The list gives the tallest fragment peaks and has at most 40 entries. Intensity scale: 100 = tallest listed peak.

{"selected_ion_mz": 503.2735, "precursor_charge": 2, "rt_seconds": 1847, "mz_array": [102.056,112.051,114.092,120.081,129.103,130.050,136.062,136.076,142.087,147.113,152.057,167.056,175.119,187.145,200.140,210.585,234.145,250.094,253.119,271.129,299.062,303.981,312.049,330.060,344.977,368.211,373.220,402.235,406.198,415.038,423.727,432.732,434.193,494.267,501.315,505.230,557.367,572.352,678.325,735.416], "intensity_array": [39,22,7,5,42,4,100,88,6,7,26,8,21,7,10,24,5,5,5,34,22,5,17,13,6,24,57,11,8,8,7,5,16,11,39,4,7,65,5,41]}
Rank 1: [Formyl]-IEYAKPTR
Match confidence: 90%
Modifications: formylation on the N-terminus | Formula: C45H72N12O14 | Mass error: +3.3 ppm | Backbone bonds with an ion: 6 of 7 | Neutral mass: 1004.532 Da
Marked peaks: 102.056 imm. E, 114.092 a(1)+, 136.076 imm. Y, 142.087 b(1)+, 175.119 y(1)+, 200.140 int AK, 253.119 b(2)-H2O+, 271.129 b(2)+, 368.211 y(6)++, 373.220 y(3)+, 406.198 a(3)+, 423.727 y(7)-H2O++, 432.732 y(7)++, 434.193 b(3)+, 494.267 prec-H2O++, 501.315 y(4)+, 505.230 b(4)+, 572.352 y(5)+, 735.416 y(6)+

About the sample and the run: Sample from Mus musculus. Recorded for this sample: material: brain hemisphere dissociated cells; genotype: wild type (R6/2 littermate); treatment: UV cross-linked (254 nm); extract: oligo(dT) pull-down of RNA-bound peptides; method: Q Exactive HF, C18 nanoLC, DDA. The protease here was trypsin. Fragmentation by HCD.